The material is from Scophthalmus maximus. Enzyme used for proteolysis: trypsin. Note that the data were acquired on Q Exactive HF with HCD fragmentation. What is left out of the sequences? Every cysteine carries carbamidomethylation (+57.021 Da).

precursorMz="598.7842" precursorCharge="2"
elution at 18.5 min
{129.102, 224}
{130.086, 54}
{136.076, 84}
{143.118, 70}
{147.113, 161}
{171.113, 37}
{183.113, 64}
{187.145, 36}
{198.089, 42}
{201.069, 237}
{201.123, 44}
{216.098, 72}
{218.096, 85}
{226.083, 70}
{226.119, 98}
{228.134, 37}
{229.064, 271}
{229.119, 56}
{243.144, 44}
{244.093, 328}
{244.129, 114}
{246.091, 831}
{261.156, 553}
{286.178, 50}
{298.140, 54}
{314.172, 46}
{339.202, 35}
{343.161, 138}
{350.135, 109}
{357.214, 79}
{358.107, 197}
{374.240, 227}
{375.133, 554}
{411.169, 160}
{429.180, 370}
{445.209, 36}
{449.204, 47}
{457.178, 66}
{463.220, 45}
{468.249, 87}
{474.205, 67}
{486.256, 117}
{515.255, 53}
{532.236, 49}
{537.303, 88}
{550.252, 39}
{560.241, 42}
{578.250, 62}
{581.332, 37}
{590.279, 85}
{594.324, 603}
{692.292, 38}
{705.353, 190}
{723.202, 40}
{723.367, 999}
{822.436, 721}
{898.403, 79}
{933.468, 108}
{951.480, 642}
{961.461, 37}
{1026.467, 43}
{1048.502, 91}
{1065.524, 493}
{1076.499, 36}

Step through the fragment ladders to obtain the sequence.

Charge 2+ and m/z 598.7842 put the neutral mass of the precursor at 1195.554 Da.

For the y series, read from the C-terminus and start from water plus a proton (19.018):
y1 147.113: +128.095 = K
y2 261.156: +114.043 = N
y3 374.240: +113.084 = L/I
y4 537.303: +163.063 = Y
y5 594.324: +57.021 = G
y6 723.367: +129.043 = E
y7 822.436: +99.069 = V
y8 951.480: +129.044 = E
y9 1065.524: +114.044 = N
From the last y ion to the intact peptide (MH+): 131.04 = M

b ladder, starting at 1.007 for a proton, read from the N-terminus:
b2 246.091: +245.084 = possibly M + N
b3 375.133: +129.042 = E
b4 474.205: +99.072 = V

MNEVEGYINK matches; calculated mass 1195.554 Da. The ladders do not distinguish L from I.

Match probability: 0.99
Annotated peaks: y6 at 723.367, b2 at 246.091, y7 at 822.436, y8 at 951.480, y5 at 594.324, b3 at 375.133, y2 at 261.156, y9 at 1065.524, int. NE at 244.093, b2-NH3 at 229.064, y3 at 374.240, y1-H2O at 129.102, b3-NH3 at 358.107, y6-H2O at 705.353, y1 at 147.113, int. NEV at 343.161, y2-NH3 at 244.129, int. EGY at 350.135, y8-H2O at 933.468, y9-NH3 at 1048.502, y4 at 537.303, a2 at 218.096, imm. Y at 136.076, y3-NH3 at 357.214, int. NE-CO at 216.098, int. NE-H2O at 226.083, b4 at 474.205, b4-NH3 at 457.178, int. EV at 229.119, y1-NH3 at 130.086, int. VEGY at 449.204, int. EGYI at 463.220, y2-H2O at 243.144, int. EV-CO at 201.123, int. IN at 228.134